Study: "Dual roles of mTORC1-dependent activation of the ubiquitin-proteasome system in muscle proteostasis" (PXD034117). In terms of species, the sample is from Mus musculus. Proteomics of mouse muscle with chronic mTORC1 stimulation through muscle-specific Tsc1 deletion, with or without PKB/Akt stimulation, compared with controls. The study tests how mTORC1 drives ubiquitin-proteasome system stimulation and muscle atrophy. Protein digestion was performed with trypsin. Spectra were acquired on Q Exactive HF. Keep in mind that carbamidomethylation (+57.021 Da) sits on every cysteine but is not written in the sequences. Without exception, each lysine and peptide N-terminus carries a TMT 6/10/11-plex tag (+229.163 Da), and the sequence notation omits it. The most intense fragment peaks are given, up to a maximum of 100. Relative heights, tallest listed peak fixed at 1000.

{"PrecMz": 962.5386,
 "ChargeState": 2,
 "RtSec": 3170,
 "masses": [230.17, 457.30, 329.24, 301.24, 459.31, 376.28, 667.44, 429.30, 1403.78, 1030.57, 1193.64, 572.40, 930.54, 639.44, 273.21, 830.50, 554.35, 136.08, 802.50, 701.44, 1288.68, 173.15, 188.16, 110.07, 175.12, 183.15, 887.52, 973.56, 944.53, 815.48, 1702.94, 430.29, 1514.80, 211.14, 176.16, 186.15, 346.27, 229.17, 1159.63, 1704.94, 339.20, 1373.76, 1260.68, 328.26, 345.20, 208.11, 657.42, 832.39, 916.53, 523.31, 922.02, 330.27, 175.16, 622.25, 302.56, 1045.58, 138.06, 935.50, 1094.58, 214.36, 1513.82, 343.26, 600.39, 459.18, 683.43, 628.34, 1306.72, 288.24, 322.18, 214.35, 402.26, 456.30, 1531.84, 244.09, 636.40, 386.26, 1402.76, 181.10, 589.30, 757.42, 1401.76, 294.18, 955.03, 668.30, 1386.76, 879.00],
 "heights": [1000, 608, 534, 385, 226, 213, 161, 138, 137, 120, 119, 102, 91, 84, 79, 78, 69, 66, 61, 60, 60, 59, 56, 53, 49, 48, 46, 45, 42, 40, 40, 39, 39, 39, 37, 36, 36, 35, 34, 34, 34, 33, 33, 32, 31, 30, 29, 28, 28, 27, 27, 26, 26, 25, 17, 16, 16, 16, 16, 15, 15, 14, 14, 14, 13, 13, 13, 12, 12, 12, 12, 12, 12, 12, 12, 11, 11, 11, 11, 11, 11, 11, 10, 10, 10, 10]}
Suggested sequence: VQPIYGGTNEIM[Oxidation]K - 99%
PTMs: oxidation on M12 | Elemental formula: C80[13C]8H144N18[15N]2O25S | Precursor error: +4.4 ppm | Share of listed intensity explained: 81% | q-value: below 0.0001 | Neutral mass: 1923.063 Da | Order not fixed by the main ion series: none
Peak identities: 376.28 y1, 523.31 y2, 636.40 y3, 1094.58 y8, 329.24 b1, 457.30 b2, 554.35 b3, 667.44 b4, 830.50 b5, 887.52 b6, 944.53 b7, 1045.58 b8, 1159.63 b9, 1288.68 b10, 1401.76 b11, 459.31 y2-CH4SO, 572.40 y3-CH4SO, 701.44 y4-CH4SO, 815.48 y5-CH4SO, 916.53 y6-CH4SO, 973.56 y7-CH4SO, 1030.57 y8-CH4SO, 1193.64 y9-CH4SO, 1306.72 y10-CH4SO, 1403.78 y11-CH4SO, 1531.84 y12-CH4SO, 301.24 a1, 429.30 a2, 639.44 a4, 802.50 a5, 1260.68 a10, 1373.76 a11, 930.54 p-CH4SO 2+, 183.15 internal PI-CO, 211.14 internal PI, 244.09 internal NE, 339.20 internal QPI, 589.30 internal PIYGGT, 136.08 Y immonium, 230.17 intact tag, 1402.76 b11 iso1